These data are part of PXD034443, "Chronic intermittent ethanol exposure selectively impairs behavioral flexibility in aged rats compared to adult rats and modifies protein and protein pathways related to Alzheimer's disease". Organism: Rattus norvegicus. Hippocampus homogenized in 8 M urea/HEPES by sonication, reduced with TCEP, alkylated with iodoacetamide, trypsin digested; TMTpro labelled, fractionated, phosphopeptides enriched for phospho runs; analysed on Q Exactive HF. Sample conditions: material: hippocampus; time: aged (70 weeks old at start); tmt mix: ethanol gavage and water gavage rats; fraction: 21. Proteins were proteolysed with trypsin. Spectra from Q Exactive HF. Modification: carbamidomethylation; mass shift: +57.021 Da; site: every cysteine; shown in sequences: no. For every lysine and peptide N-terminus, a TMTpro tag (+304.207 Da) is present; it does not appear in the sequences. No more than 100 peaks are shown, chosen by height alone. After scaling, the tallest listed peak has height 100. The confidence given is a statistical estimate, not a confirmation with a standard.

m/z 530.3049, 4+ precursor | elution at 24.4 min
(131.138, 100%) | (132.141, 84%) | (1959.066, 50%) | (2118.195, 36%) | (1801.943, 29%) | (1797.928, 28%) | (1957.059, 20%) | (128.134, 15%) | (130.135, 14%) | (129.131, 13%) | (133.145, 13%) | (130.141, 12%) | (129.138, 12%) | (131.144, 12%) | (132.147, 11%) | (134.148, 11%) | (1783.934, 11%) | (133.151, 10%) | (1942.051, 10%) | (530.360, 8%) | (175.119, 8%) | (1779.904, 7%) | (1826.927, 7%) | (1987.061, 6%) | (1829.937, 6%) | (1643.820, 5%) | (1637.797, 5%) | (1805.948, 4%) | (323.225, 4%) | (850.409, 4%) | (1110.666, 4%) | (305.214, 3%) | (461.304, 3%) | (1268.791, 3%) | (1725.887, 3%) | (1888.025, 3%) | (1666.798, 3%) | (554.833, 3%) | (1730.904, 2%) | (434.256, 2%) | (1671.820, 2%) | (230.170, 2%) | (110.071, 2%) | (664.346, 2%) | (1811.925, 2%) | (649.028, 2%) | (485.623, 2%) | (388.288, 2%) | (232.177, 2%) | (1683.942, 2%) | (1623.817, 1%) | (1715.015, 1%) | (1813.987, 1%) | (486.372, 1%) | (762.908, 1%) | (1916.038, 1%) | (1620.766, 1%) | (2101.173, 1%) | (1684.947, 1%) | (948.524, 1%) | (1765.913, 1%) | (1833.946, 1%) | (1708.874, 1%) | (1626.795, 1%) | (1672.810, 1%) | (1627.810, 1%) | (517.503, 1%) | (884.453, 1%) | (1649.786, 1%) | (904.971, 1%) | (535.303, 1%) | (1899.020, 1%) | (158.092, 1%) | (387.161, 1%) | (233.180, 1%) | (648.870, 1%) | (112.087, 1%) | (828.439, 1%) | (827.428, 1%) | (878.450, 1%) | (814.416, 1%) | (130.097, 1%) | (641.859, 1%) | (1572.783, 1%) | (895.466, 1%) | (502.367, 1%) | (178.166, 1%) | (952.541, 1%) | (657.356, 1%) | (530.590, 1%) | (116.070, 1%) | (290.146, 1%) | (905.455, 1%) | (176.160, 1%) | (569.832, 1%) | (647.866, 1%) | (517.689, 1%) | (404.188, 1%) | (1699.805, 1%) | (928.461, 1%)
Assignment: ETEADKKNDR 90%
Chemical formula: C71[13C]21H155N19[15N]6O30; Monoisotopic mass: 2117.1898 Da; Mass error: +0.3 ppm; Measured neutral mass: 2117.190 Da; Residues the ladder does not order: A4-D5
What each peak is: 131.138 reporter ion, 132.141 reporter ion, 2118.195 prec, 128.134 reporter ion, 130.135 reporter ion, 129.131 reporter ion, 133.145 reporter ion, 130.141 reporter ion, 129.138 reporter ion, 131.144 reporter ion, 132.147 reporter ion, 134.148 reporter ion, 133.151 reporter ion, 175.119 y(1), 850.409 b(5), 305.214 tag ion, 1268.791 y(5), 434.256 b(1), 664.346 b(3), 485.623 y(7)^3, 1715.015 b(7), 535.303 b(2), 158.092 y(1)-17, 387.161 y(3)-17, 112.087 imm R-17, 641.859 b(6)^2, 290.146 y(2), 404.188 y(3)